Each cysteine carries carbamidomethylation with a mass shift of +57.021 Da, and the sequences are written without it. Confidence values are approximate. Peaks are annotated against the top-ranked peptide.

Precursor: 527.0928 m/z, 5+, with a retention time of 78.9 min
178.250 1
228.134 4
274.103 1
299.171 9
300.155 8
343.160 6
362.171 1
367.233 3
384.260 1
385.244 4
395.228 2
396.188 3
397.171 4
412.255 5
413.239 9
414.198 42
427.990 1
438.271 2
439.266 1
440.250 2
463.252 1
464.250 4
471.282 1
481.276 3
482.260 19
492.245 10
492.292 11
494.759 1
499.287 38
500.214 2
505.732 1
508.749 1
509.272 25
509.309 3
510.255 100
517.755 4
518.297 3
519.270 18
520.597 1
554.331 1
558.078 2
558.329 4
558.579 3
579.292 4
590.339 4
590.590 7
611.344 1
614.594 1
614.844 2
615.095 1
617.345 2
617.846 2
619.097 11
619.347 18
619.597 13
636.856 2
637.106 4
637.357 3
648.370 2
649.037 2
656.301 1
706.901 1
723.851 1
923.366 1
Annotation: 648.370 [y6], 617.345 [y11(2+)], 492.292 [y13(3+)], 611.344 [y16(3+)], 649.037 [y17(3+)], 274.103 [b3], 579.292 [b10(2+)], 617.846 [y11(2+) iso1]
Possible sequences:
- SADERKLVEELKELQSKTKVGPF (fairly high, 90%)
Elemental formula: C116H195N31O38 | Calculated monoisotopic mass: 2630.4279 Da | Precursor error: -0.1 ppm | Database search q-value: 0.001 | Species: Chlamydomonas reinhardtii | Neutral mass: 2630.428 Da | Order not shown by the fragments: S1-D3, E4-K6, V8-E10, L11-K12, E13-K17, T18-F23

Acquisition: Taxon: Chlamydomonas reinhardtii. Conditions of this sample: run type: fraction series; strain: UTEX 90; material: whole-cell native extract; treatment: DSSO crosslinking (0.5 mM, 1 hour); extract: size exclusion chromatography fraction of native extract; fraction: SEC fraction 6. Digestion: chymotrypsin. Tandem mass spectra were obtained on Orbitrap Fusion Lumos by means of CID fragmentation.